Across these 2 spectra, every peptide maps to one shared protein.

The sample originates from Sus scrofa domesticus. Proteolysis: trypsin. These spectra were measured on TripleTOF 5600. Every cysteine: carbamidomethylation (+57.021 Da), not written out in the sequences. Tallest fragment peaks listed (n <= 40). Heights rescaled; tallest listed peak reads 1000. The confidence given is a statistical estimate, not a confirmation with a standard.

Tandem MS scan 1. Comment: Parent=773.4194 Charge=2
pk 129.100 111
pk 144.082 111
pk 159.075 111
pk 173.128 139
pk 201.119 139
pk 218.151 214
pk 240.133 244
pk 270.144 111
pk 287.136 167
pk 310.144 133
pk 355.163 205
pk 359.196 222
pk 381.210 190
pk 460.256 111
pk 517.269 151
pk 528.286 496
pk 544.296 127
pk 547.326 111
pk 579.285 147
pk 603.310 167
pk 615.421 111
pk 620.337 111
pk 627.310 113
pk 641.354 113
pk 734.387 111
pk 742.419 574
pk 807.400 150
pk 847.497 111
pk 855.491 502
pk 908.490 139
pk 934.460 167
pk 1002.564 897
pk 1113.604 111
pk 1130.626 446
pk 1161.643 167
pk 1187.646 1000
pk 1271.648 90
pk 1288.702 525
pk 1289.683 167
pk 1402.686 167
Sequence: ASVTGQFLTLFYAK
Match confidence: 99%
Peak assignments:
- y10+, 1187.646
- y8+, 1002.564
- y6+, 742.419
- y11+, 1288.702
- y7+, 855.491
- y4+, 528.286
- y9+, 1130.626
- b3-H2O+, 240.133
- b4+, 359.196
- y2+, 218.151
- y3+, 381.210
- int. TGQ, 287.136
- y5+, 641.354
- b2+, 159.075
- y9-NH3+, 1113.604
- y11-NH3+, 1271.648

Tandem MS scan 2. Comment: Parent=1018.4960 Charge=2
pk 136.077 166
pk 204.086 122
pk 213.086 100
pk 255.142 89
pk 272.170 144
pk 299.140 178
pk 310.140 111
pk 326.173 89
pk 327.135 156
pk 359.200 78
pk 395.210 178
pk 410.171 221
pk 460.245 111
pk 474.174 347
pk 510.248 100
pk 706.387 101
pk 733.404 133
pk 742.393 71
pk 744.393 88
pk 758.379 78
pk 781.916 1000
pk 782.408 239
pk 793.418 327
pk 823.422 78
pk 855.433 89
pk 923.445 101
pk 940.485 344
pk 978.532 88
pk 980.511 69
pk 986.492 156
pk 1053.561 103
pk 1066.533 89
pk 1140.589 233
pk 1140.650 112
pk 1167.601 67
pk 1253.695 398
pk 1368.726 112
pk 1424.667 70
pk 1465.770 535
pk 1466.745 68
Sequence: YYM(ox)PPDLSLFSFVTSPR
Match confidence: 99%
Peak assignments:
- y14++, 781.916
- y13+, 1465.770
- y11+, 1253.695
- b3+, 474.174
- y8+, 940.485
- y7+, 793.418
- y10+, 1140.589
- b3-CH4SO+, 410.171
- a2+, 299.140
- imm(Y), 136.077
- p-CH4SO++, 986.492
- b2+, 327.135
- y2+, 272.170
- y12+, 1368.726
- int. PPD, 310.140
- y4+, 460.245
- y9+, 1053.561
- y8-NH3+, 923.445
- y6+, 706.387
- int. PD, 213.086
- int. PDL, 326.173
- y2-NH3+, 255.142
- y15++, 855.433
- y3+, 359.200

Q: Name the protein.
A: Hyaluronidase (SPAM1, A0A8D0SLY2).

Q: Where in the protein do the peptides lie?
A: YYMPPDLSLFSFVTSPR (64-80), ASVTGQFLTLFYAK (81-94).

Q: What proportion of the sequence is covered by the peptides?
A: They cover 31 of 493 residues (6%).